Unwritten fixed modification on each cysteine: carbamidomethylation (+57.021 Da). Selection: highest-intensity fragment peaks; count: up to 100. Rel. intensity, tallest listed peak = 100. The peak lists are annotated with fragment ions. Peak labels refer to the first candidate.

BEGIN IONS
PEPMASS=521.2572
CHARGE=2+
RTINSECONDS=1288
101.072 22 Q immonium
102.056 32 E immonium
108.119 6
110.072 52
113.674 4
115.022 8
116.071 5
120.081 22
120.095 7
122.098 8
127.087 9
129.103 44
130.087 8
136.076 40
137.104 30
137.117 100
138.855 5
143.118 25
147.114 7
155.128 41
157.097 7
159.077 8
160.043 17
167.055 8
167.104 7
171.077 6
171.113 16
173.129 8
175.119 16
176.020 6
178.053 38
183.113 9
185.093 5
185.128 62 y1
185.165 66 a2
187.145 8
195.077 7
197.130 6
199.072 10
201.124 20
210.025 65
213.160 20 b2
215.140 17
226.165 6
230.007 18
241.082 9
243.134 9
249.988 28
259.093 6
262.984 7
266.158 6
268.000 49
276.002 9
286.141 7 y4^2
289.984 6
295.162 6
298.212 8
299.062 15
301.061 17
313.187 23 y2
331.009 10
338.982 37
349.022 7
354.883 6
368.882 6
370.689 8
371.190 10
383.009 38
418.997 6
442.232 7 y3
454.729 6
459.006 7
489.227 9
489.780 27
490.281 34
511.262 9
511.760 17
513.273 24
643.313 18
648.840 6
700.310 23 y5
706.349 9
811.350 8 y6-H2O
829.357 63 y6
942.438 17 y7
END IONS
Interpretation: VLEEEEQR[+10.0083]
Estimated confidence: 99%
Also possible: nothing close
Elemental formula: C36[13C]6H70N8[15N]4O18
Error: -1.5 ppm
Bonds covered: 7 of 7
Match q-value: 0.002

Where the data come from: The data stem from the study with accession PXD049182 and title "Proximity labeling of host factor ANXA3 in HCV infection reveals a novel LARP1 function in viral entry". Recorded for this sample: organism: Homo sapiens; hepatitis C virus; strain: Huh7.5; material: cell lysate streptavidin pull-down; extract: biotinylated proteins, streptavidin enrichment, in-gel trypsin digest. The proteins had been digested by trypsin. Peptides were fragmented with HCD and the spectra were recorded on Q Exactive.